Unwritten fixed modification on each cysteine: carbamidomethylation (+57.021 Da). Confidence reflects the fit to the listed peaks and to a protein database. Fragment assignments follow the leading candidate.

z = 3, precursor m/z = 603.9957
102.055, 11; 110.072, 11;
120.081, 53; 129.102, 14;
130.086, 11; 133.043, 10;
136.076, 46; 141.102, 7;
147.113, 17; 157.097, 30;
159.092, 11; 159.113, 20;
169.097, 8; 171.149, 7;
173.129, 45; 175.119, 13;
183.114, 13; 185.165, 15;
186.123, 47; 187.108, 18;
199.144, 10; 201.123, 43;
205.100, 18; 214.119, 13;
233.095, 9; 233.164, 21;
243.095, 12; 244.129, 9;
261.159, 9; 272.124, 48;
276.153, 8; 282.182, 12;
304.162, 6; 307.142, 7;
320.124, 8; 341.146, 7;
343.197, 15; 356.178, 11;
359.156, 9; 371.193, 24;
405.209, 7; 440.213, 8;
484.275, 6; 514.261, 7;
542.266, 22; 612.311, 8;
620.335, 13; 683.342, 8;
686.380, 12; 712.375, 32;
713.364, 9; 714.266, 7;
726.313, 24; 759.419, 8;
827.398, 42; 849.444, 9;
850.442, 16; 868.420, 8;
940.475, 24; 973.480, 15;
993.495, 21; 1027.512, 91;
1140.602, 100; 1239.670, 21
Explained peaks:
102.055,immonium E
110.072,immonium H
129.102,VG-CO internal
157.097,VG internal
159.113,SV-CO internal
169.097,SV-H2O internal
171.149,VV-CO internal
173.129,a2
175.119,y1
183.114,b2-H2O
187.108,SV internal
199.144,VV internal
201.123,b2
244.129,SVG internal
272.124,VGD internal
282.182,b3-H2O
304.162,y2
359.156,SVGD internal
371.193,VGDV internal
405.209,y3
514.261,y9++
542.266,y4
620.335,y11++
712.375,y6
827.398,y7
940.475,y8
1027.512,y9
1140.602,y10
1239.670,y11
Call: ISVGDVVLSIDGIHTER
Match probability: 99%
Molecular formula: C78H132N22O27 | Monoisotopic mass: 1808.9632 Da | Mass error: +1.1 ppm | Backbone bonds with an ion: 11 of 16 | Taxon: Danio rerio | Precursor neutral mass: 1808.965 Da

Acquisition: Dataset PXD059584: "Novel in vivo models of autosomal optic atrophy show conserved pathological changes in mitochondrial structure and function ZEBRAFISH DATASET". The sample under study is from Danio rerio. 25 larval heads lysed in LYSE buffer with beads and sonication; iST kit (PreOmics) digestion; C18 nano-LC (Ultimate 3000 RSLCnano) on Q Exactive, HCD; MaxQuant label-free quantification. Conditions of this sample: material: larval heads. Proteolytic enzyme: trypsin. Acquired on Q Exactive. Processing: isotope clusters collapsed and converted to charge 1; other peaks left as measured.